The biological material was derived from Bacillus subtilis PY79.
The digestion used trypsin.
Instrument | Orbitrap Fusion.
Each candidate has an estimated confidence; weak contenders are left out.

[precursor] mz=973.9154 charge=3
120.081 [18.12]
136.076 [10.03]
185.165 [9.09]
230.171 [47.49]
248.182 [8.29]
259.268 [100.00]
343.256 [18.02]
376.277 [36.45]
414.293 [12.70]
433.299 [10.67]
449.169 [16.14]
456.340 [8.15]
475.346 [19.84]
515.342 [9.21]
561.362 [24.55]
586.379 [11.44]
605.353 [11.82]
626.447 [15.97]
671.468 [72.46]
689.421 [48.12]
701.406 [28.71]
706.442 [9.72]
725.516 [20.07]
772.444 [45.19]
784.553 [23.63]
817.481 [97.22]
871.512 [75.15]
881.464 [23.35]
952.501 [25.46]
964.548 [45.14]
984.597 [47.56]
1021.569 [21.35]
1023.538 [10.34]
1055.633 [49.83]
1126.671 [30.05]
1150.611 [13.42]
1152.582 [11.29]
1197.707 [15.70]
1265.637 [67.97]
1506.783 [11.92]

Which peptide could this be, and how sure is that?
(tmt)-TALAN(deam)AVIAAAANIDQLGNIIPVVK(tmt) (confidence 99%)

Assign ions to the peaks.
[(376.277, "y1"), (475.346, "y2"), (671.468, "y4"), (784.553, "y5"), (515.342, "b3"), (586.379, "b4"), (701.406, "b5"), (772.444, "b6"), (871.512, "b7"), (984.597, "b8"), (1055.633, "b9"), (1126.671, "b10"), (1197.707, "b11"), (230.171, "whole tag")]